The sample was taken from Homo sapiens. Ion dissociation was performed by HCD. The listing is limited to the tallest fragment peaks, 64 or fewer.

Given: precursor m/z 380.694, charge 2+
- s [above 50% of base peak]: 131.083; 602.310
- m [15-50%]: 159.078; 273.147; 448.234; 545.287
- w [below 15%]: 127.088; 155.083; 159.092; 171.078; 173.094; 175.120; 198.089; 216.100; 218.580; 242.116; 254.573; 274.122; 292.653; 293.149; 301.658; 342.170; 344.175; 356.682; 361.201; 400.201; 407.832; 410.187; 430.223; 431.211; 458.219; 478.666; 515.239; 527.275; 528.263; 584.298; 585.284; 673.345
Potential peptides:
1) SAGPSWR (prob. 99%)
Cleavages seen: 6 of 6
From protein: DNA oxidative demethylase ALKBH2 (ALKBH2, Q6NS38)
Location: 52-58
Observed mass: 759.373 Da
Marked peaks: internal GP-CO 127.088, a2 131.083, internal GP 155.083, b2 159.078, W immonium 159.092, y1 175.120, b3-H2O 198.089, b3 216.100, internal GPS 242.116, y4 2+ 273.147, internal SW 274.122, y5-H2O 2+ 292.653, y5 2+ 301.658, y2-NH3 344.175, y2 361.201, y3-H2O 430.223, y3-NH3 431.211, y3 448.234, y4-H2O 527.275, y4-NH3 528.263, y4 545.287, y5-H2O 584.298, y5-NH3 585.284, y5 602.310, y6 673.345